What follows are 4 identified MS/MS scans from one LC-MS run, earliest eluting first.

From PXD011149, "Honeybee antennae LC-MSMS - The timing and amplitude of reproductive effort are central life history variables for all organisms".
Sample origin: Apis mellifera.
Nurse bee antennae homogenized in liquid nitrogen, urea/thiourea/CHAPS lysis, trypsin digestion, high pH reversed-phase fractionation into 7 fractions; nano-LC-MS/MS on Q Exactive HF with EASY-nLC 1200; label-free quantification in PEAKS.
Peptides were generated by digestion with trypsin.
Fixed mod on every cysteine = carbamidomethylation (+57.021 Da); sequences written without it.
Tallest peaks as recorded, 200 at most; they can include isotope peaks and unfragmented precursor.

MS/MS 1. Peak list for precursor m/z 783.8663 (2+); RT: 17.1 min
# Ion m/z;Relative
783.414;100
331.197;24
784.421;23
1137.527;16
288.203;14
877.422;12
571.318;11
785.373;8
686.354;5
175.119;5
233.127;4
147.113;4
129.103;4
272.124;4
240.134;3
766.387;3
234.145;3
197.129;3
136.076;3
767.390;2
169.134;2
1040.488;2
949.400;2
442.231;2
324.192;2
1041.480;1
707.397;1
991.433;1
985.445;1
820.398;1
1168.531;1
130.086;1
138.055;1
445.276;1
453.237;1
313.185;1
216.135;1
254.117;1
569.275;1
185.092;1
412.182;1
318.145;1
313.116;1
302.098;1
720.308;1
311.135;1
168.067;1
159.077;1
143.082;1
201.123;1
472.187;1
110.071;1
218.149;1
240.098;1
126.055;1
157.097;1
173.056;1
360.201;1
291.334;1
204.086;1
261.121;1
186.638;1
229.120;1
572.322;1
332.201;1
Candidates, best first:
1. GTVGDPYGGGCTGAVAK | 0.99
Intensity explained: 20% | Cleavages seen: 8 of 16
Fragment assignments:
mz,ion
129.103,y1-H2O
130.086,y1-NH3
136.076,imm(Y)
147.113,y1
159.077,b2
201.123,y2-NH3
218.149,y2
240.134,b3-H2O
272.124,internal VGD
318.145,internal PYG
412.182,b5-H2O
445.276,y5
569.275,y12++
820.398,y9
877.422,y10
1040.488,y11
1137.527,y12

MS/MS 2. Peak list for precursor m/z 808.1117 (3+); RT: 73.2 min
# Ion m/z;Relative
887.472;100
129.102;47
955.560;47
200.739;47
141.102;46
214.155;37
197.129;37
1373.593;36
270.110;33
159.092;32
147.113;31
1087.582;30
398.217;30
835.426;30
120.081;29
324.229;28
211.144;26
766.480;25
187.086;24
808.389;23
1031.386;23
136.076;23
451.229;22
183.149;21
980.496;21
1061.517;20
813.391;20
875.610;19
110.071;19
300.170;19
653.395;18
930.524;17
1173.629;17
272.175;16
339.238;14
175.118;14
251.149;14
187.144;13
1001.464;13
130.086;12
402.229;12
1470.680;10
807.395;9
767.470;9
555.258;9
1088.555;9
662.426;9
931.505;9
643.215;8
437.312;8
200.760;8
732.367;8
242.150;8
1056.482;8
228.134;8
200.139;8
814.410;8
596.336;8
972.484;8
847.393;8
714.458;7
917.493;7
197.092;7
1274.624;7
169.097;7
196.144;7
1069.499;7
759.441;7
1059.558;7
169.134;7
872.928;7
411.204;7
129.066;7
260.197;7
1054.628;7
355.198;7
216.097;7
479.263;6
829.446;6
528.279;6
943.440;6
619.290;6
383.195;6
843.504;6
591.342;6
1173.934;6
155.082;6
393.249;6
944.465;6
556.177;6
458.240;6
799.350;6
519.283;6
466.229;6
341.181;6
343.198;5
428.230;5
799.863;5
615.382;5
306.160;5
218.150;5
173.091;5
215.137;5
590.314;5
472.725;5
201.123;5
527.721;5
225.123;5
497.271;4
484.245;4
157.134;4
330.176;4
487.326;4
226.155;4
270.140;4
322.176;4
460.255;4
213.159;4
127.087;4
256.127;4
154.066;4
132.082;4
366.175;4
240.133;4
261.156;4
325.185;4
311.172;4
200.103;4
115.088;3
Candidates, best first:
1. SNKPLIIPGDLTNETDVQNIIK | 0.90
Intensity explained: 12% | Cleavages seen: 10 of 21
Fragment assignments:
mz,ion
129.102,y1-H2O
130.086,y1-NH3
147.113,y1
187.144,y3++
260.197,y2
330.176,b3
487.326,y4
615.382,y5
653.395,b6
766.480,b7
930.524,y8
1059.558,y9
Probably co-isolated: DMHGDSPYQIMFGPDICGPGTK, charge 3, m/z 808.35; its peaks: b5 556.177, y6 619.290, b6 643.215, y7 732.367, y8 847.393, b9 1031.386

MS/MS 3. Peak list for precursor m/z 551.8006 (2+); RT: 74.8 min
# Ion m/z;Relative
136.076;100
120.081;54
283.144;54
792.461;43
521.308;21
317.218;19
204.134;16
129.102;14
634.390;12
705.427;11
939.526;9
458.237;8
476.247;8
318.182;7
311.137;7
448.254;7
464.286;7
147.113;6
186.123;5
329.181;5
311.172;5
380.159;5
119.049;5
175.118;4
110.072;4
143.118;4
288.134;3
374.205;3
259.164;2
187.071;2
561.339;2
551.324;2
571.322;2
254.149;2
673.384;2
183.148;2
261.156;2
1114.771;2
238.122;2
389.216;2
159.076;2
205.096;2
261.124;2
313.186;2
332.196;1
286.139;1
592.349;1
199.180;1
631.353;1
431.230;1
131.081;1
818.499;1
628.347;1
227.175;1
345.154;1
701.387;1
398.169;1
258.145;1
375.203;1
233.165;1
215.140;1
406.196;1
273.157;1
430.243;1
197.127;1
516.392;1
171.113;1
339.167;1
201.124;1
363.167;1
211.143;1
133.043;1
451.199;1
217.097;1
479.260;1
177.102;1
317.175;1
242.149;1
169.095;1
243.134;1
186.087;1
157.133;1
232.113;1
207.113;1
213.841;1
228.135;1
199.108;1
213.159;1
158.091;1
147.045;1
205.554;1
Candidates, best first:
1. YFSALGFLGK | 0.99
Intensity explained: 79% | Cleavages seen: 9 of 9
Fragment assignments:
mz,ion
120.081,imm(F)
129.102,y1-H2O
131.081,internal SA-CO
136.076,imm(Y)
143.118,internal LG-CO
147.113,y1
159.076,internal SA
171.113,internal LG
177.102,internal GF-CO
186.123,y2-H2O
204.134,y2
205.096,internal GF
242.149,internal ALG
261.156,y5++
283.144,a2
311.137,b2
317.218,y3
318.182,internal LGF
329.181,internal SALG
375.203,internal GFLG
380.159,b3-H2O
389.216,internal ALGF
398.169,b3
451.199,b4-H2O
464.286,y4
521.308,y5
634.390,y6
705.427,y7
792.461,y8
939.526,y9

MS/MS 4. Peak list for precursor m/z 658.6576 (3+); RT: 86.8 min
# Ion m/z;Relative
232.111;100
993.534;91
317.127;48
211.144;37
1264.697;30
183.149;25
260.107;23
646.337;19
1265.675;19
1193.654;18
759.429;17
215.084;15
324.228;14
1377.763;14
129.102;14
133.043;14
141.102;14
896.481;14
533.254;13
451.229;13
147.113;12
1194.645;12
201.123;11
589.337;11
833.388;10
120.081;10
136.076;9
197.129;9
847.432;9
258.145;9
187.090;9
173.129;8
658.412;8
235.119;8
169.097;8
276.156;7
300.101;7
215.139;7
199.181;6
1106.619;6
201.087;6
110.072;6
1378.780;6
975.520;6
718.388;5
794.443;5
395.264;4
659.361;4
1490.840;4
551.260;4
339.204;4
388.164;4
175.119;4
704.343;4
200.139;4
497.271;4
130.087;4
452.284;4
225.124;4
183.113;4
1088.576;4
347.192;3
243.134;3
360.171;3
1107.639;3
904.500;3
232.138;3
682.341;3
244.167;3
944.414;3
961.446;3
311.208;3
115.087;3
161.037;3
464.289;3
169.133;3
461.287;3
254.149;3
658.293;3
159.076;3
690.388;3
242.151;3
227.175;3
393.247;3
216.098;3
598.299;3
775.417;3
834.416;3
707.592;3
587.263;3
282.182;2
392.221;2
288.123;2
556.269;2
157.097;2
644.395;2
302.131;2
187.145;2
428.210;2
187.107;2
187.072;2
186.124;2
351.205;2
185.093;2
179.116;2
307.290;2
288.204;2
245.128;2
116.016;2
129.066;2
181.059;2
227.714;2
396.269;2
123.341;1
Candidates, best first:
1. ELESQLAELQEDLEAEK | 0.90
Intensity explained: 9% | Cleavages seen: 8 of 16
Fragment assignments:
mz,ion
129.102,y1-H2O
130.087,y1-NH3
147.113,y1
215.139,a2
225.124,b2-H2O
243.134,b2
258.145,y2-H2O
276.156,y2
347.192,y3
587.263,b5
682.341,b6-H2O
704.343,y6
833.388,y7
944.414,y8-NH3
961.446,y8
Probably co-isolated: CVGAPLIASLPHLLGAEEK, charge 3, m/z 659.03; its peaks: b2 260.107, b3 317.127, b4 388.164, y5 533.254, b6 598.299, y6 646.337, y7 759.429, y8 896.481, y9 993.534, y10 1106.619, y11 1193.654, y12 1264.697